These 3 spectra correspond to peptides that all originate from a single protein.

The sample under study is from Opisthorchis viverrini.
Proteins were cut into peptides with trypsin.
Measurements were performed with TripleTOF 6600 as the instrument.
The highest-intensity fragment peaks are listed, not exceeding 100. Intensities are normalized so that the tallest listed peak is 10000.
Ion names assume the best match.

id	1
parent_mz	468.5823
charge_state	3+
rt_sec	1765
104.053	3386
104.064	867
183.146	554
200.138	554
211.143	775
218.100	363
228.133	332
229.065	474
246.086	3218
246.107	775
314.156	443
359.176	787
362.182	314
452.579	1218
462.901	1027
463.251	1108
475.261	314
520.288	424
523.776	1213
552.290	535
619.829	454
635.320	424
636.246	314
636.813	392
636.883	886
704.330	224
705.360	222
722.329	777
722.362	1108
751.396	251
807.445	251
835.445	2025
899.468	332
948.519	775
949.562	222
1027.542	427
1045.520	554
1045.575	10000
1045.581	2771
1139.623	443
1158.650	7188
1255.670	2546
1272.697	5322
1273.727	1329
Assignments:
- y(4), 520.288
- y(5) +D, 635.320
- y(6) +S, 722.362
- y(7) +L, 835.445
- y(8) +L, 948.519
- y(9) +P, 1045.575
- y(10) +I, 1158.650
- y(11) +N, 1272.697
- b(2) +MN, 246.086
- b(3) +I, 359.176
- y(6)-H2O, 704.330
- y(9)-H2O, 1027.542
- y(11)-NH3, 1255.670
- b(2)-NH3, 229.065
- b(5)-NH3, 552.290
- a(2), 218.100
- prec-NH3^3, 462.901
- internal NI-CO, 200.138
- internal IP, 211.143
- internal NI, 228.133
- immonium M, 104.053
Best match: MNIPLLSDKNMK (almost certain)

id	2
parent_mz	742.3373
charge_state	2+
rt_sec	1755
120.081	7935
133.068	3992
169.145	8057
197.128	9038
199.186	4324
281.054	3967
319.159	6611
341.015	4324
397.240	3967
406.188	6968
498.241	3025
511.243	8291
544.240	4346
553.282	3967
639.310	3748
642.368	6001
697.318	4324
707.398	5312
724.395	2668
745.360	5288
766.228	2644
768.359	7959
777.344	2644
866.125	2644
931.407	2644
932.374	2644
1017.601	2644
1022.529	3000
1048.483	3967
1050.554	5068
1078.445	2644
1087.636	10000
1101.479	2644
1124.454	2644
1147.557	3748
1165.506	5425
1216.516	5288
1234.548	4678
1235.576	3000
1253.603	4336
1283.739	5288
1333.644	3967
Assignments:
- y(3) +SVN, 319.159
- y(4) +S, 406.188
- y(10), 1101.479
- b(6), 511.243
- b(7) +Q, 639.310
- b(8) +E, 768.359
- b(9) +Y, 931.407
- b(11) +FS, 1165.506
- b(12)-H2O, 1234.548
- immonium F, 120.081
Best match: ADPVGAQEYFSSVN (almost certain)

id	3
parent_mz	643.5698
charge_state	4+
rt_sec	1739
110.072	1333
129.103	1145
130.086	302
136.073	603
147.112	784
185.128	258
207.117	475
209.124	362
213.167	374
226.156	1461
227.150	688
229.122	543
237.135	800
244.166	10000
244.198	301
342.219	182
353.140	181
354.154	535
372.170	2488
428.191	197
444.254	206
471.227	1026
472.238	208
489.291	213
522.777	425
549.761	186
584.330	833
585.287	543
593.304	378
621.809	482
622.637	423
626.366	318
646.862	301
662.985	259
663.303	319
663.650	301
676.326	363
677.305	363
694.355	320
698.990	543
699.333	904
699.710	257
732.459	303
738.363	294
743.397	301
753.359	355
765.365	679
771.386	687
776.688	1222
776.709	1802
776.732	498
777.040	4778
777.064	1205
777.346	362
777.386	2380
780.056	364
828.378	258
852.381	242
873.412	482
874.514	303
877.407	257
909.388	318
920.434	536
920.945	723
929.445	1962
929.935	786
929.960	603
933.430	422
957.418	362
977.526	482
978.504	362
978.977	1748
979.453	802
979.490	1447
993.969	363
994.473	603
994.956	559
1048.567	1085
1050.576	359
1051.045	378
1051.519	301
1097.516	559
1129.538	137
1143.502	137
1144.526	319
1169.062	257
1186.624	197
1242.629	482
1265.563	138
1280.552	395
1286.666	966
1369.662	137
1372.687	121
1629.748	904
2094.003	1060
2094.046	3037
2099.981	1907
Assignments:
- y(1) +K, 147.112
- y(2) +P, 244.166
- y(13)^2, 743.397
- y(17)^2, 994.473
- y(20)^2 +HVL, 1169.062
- b(3) +AYH, 372.170
- b(4) +V, 471.227
- b(5) +L, 584.330
- b(6) +D, 699.333
- b(7) +E, 828.378
- b(8) +E, 957.418
- b(10) +EG, 1143.502
- b(11) +H, 1280.552
- b(16)^2, 920.434
- b(17)^2 +F, 993.969
- b(17)^3, 662.985
- b(18) +L, 2099.981
- b(19)^3 +I, 738.363
- b(20)^3 +D, 776.709
- y(1)-H2O, 129.103
- y(1)-NH3, 130.086
- y(2)-H2O, 226.156
- b(3)-H2O, 354.154
- a(2), 207.117
- immonium H, 110.072
- immonium Y, 136.073
- b(20)^3 M+1, 777.040
Best match: AYHVLDEEEGHAFRGQFLIDPK (almost certain)

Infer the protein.
Antioxidant, AhpC/TSA family (X801_08090, A0A1S8WNV4).

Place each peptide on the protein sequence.
MNIPLLSDKNMK (113-124), AYHVLDEEEGHAFRGQFLIDPK (128-149), ADPVGAQEYFSSVN (199-212).

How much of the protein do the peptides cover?
Together they cover 48 out of 212 residues (23%).